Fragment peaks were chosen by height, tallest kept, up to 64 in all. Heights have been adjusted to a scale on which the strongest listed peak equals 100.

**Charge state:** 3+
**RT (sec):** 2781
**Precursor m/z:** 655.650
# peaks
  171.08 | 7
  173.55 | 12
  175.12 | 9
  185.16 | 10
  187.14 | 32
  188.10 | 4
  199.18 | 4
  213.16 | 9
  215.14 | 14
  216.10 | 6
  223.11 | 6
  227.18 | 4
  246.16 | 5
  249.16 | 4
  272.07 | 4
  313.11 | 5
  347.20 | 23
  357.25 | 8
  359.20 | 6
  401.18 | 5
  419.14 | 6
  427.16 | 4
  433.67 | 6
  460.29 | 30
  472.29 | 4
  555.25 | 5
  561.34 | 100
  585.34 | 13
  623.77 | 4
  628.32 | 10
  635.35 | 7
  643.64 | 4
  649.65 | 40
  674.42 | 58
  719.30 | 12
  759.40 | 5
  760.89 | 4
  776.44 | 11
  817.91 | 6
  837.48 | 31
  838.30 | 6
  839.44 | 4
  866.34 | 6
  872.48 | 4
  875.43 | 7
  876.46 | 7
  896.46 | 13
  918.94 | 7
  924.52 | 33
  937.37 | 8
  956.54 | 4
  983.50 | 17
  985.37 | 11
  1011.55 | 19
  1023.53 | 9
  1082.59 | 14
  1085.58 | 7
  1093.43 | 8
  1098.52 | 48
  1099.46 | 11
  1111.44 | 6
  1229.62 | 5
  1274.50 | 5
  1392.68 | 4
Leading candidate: QSN(deam)NKYM(ox)ASSYLTLTAR
Confidence in the match: 0.90
Runners-up: QSNN(deam)KYM(ox)ASSYLTLTAR, 0.10
Formula: C83H133N23O30S | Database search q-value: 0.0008 | Measured neutral mass: 1963.928 Da
Peak assignments, assuming the first: y1 175.12; int(LT-CO) 187.14; a2 188.10; int(LT) 215.14; b2 216.10; y2 246.16; b3-H2O 313.11; y3 347.20; b4-H2O 427.16; b7-NH3 2+ 433.67; y4 460.29; b5-H2O 555.25; y5 561.34; prec-H2O 3+ 649.65; y6 674.42; b6-NH3 719.30; y13 2+ 760.89; y14 2+ 817.91; y7 837.48; b7-NH3 866.34; y15 2+ 875.43; y16 2+ 918.94; y8 924.52; b8-NH3 937.37; y9 1011.55; y10 1082.59; b10-NH3 1111.44; y11 1229.62; b11-NH3 1274.50; y12 1392.68

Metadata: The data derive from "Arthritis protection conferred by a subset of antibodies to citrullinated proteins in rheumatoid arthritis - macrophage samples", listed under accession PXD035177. Organism: Mus musculus. Sample conditions: material: macrophage protein extract; treatment: LPS stimulation overnight; dose: 500 ng/ml LPS; extract: immunoprecipitation with biotinylated monoclonal antibody. Proteins were subjected to digestion with trypsin. Spectra from Orbitrap Fusion Lumos, fragmentation method HCD.